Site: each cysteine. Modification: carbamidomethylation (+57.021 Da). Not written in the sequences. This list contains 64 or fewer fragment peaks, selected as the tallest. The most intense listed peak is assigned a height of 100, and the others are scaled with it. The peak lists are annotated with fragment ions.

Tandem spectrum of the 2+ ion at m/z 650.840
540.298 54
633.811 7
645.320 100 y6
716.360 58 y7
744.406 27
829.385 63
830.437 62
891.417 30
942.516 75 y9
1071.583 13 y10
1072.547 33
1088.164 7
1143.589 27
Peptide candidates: {"SAAELLASANPEK": 0.90}
Modified residues: none; Calculated mass: 1299.6670 Da; Explained intensity: 44%; Cleavages seen: 4 of 12; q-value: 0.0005; Measured neutral mass: 1299.665 Da

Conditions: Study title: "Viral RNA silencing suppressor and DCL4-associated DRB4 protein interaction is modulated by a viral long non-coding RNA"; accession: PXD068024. The sample under study is from Nicotiana benthamiana. The study searches for host protein partners of the beet necrotic yellow vein virus silencing suppressor p14 in Nicotiana benthamiana leaves. Partners were captured by anti-Flag immunoprecipitation of transiently expressed Flag-p14 (against untagged p14) and by TurboID proximity labelling of TurboID-EYFP-p14 (against TurboID-EYFP), three biological replicates per construct, followed by LC-MS/MS. Protease: trypsin.